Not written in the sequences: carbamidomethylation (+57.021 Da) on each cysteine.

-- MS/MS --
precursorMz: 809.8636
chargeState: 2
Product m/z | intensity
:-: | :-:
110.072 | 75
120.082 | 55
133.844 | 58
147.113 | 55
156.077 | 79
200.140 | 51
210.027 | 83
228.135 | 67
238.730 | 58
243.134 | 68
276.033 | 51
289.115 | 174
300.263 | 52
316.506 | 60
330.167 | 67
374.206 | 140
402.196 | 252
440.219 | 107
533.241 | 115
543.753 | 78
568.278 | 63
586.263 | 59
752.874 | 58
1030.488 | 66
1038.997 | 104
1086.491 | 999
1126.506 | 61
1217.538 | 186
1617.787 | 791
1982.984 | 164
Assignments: 120.082 [F immonium], 147.113 [y1], 200.140 [internal NL-CO], 228.135 [internal NL], 289.115 [b3], 374.206 [a4], 402.196 [b4], 533.241 [b5], 543.753 [y9(2+)], 1086.491 [y9], 1217.538 [y10]
Possible peptides:
* SSNLMPGCDYSLFK: likely, 80%

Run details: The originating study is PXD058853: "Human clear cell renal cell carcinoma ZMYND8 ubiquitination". The sample was prepared from Homo sapiens. Sample details: strain: HEK293T; material: cell lysate immunoprecipitate; genotype: overexpression of tagged ZMYND8, ubiquitin and SPOP. Protease: trypsin. Data acquired on LTQ Orbitrap Elite. Fragments with a clear isotope pattern were recalculated as singly charged ions.